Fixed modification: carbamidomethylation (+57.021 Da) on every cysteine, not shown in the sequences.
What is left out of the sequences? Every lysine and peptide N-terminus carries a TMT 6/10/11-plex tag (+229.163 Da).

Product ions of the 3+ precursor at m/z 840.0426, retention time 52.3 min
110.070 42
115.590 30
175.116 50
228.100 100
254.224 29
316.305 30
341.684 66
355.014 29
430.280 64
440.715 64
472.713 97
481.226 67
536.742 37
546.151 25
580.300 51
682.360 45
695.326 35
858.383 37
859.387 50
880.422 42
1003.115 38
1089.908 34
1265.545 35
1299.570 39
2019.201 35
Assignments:
110.070  immonium H
175.116  y1
341.684  b4++
430.280  b2
472.713  b6++
536.742  b7++
580.300  y4
682.360  b4
695.326  y5
858.383  y6
880.422  b6-CH4SO
1299.570  y10
Best hit: TVHDM(ox)DQFGQQQYDIYER - very likely
PTMs: oxidation on M5
Calculated monoisotopic mass: 2517.1433 Da
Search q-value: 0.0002
Source protein: Plakophilin-4 (Pkp4, Q68FH0)
Position in protein: 356-373
Species: Mus musculus
Residues whose order the peaks leave open: T1-V2, H3-D4, M5-D6, G9-Q12, I15-E17

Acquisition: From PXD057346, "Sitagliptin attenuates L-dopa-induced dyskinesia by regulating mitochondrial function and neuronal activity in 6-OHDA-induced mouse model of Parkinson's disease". Source organism: Mus musculus. Conditions of this sample: run type: fraction series; material: striatum; mixed conditions: vehicle + L-dopa and sitagliptin + L-dopa; fraction: fraction 05. Digested with trypsin. MS2 spectra: HCD, acquired on Orbitrap Exploris 240.